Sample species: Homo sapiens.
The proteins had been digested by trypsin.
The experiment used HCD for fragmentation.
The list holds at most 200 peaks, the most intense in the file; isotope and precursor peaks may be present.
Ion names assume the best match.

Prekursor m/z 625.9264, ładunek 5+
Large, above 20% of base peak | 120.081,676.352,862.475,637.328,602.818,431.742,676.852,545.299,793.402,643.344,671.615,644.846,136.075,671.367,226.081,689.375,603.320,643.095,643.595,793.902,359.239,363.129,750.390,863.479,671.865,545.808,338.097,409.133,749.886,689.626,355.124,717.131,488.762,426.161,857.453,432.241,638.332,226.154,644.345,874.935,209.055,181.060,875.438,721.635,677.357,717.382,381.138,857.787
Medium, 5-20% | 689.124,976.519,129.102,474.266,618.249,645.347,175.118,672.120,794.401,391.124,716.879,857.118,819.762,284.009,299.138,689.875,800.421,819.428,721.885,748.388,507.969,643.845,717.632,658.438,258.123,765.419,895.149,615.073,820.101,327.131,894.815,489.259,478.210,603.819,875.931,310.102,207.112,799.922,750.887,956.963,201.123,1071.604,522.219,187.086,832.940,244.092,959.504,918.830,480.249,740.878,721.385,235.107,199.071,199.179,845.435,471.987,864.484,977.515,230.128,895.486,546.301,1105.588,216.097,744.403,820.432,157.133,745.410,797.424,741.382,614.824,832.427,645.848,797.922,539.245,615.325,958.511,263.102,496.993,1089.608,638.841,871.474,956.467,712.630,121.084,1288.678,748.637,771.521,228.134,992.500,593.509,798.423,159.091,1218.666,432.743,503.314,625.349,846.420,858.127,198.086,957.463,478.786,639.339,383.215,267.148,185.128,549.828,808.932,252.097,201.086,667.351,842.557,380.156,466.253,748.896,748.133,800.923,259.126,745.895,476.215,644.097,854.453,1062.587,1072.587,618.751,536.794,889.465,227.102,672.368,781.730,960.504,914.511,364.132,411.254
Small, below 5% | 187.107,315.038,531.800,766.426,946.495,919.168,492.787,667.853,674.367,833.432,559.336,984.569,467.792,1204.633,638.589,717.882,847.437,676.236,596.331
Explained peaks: 120.08 = imm(F), 676.35 = y11 2+, 862.48 = y7, 637.33 = y5, 602.82 = y10 2+, 431.74 = y7 2+, 676.85 = y11 2+ iso1, 545.30 = y9 2+, 793.40 = y13 2+, 136.08 = imm(Y), 226.08 = b2-H2O, 689.38 = b11 2+, 603.32 = y10 2+ iso1, 793.90 = y13 2+ iso1, 359.24 = y3, 750.39 = y12 2+ iso1, 863.48 = y7 iso1, 749.89 = y12 2+, 355.12 = b3-H2O, 488.76 = y8 2+, 426.16 = b4-H2O, 857.45 = y20 3+ iso1, 432.24 = y7 2+ iso1, 638.33 = y5 iso1, 226.15 = int. PK, 874.94 = y14 2+, 875.44 = y14 2+ iso1, 677.36 = y11 2+ iso2, 857.79 = y20 3+ iso2, 976.52 = y8, 474.27 = y4, 175.12 = y1, 794.40 = y13 2+ iso2, 857.12 = y20 3+, 819.76 = y19 3+ iso1, 299.14 = int. YY-CO, 689.88 = b11 2+ iso1, 819.43 = y19 3+, 765.42 = y6, 895.15 = y21 3+ iso1, 820.10 = y19 3+ iso2, 327.13 = int. YY, 894.82 = y21 3+, 489.26 = y8 2+ iso1, 603.82 = y10 2+ iso2, 875.93 = y14 2+ iso2, 207.11 = int. SF-CO, 750.89 = y12 2+ iso2, 956.96 = y15 2+ iso1, 244.09 = b2, 480.25 = y8-NH3 2+, 740.88 = y12-H2O 2+, 235.11 = int. SF, 864.48 = y7 iso2, 977.52 = y8 iso1, 895.49 = y21 3+ iso2, 216.10 = a2, 820.43 = y19 3+ iso3, 157.13 = int. AL-CO, 741.38 = y12-H2O 2+ iso1, 539.25 = b5-H2O, 958.51 = y8-H2O, 263.10 = int. FD, 1089.61 = y9, 956.47 = y15 2+, 121.08 = imm(F) iso1, 228.13 = int. LN, 432.74 = y7 2+ iso2, 858.13 = y20 3+ iso3, 957.46 = y15 2+ iso2, 639.34 = y5 iso2, 383.22 = y6 2+, 185.13 = int. AL, 201.09 = int. EA, 667.35 = y11-H2O 2+, 536.79 = y9-NH3 2+, 781.73 = y18 3+, 766.43 = y6 iso1, 667.85 = y11-H2O 2+ iso1, 1204.63 = y10
Interpretation: ENEALLLRFKYYSFFDLNPKYDAIR
P(correct): 99%
Could also be: none
Modified residues: none
Precursor mass error: -2.1 ppm
Share of listed intensity explained: 55%
Backbone bonds with an ion: 19 of 24